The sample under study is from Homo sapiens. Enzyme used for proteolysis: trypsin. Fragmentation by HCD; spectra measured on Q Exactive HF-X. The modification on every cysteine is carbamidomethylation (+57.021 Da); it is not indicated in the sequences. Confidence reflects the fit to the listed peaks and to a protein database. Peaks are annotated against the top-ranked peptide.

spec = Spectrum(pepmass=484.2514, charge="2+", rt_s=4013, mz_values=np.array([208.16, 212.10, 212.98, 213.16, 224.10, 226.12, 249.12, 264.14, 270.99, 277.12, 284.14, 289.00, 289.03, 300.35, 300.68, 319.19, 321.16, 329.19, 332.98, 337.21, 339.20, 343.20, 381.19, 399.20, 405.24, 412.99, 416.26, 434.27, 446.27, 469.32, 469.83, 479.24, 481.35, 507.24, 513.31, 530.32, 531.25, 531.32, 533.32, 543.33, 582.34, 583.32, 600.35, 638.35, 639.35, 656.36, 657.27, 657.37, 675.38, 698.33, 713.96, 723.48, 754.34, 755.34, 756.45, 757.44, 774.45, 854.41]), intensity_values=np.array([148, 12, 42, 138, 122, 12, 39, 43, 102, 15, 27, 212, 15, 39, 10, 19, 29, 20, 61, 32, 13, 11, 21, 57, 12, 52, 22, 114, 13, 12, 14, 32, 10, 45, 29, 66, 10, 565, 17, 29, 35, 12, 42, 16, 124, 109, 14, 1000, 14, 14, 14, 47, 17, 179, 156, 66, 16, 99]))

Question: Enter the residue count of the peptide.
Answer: The peptide has 8 residues.

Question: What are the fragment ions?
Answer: 213.16 b2; 284.14 internal-PW; 300.68 y5-H3PO4^2; 329.19 y6-H3PO4^2; 339.20 b4-H3PO4; 381.19 internal-PPW; 416.26 y3-H2O; 434.27 y3; 513.31 y4-H2O; 531.32 y4; 600.35 y5-H3PO4; 657.37 y6-H3PO4; 755.34 y6; 854.41 y7

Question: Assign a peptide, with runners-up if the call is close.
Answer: LVGS(+79.97)PPWK(+4.03), 0.99

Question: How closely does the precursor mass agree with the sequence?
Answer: The calculated m/z is 484.2512, so the error is +0.5 ppm.

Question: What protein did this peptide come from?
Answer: RPA-interacting protein (RPAIN, Q86UA6), residues 15 to 22.